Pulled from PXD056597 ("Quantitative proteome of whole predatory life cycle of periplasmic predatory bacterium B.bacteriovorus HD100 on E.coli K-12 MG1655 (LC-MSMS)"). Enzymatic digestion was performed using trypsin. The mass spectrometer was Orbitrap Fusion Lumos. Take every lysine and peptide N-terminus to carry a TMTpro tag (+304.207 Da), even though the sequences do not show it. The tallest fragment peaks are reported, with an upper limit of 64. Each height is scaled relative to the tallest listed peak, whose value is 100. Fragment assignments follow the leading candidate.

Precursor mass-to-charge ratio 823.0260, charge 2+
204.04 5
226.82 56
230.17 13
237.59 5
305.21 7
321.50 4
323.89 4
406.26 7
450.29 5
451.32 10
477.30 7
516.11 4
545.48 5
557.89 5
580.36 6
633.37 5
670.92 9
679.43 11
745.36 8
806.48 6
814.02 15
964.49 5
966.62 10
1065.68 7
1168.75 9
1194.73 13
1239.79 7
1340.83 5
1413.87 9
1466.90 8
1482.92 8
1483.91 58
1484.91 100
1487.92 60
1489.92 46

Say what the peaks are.
| m/z | ion |
|---|---|
| 451.32 | y1 +K |
| 580.36 | y2 +E |
| 679.43 | y3 +V |
| 1168.75 | y5 +GK |
| 1239.79 | y6 +A |
| 406.26 | b1 +T |
| 477.30 | b2 +A |
| 966.62 | b4 +GK |
| 1065.68 | b5 +V |
| 1194.73 | b6 +E |
| 814.02 | parent-H2O++ |
| 305.21 | cleaved tag |

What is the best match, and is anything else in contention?
TAGKVEK 99%

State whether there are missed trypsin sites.
Yes, 1; the enzyme did not cut after K4.

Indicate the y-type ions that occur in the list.
y1, y2, y3, y5 and y6.

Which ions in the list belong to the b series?
b1, b2, b4, b5 and b6.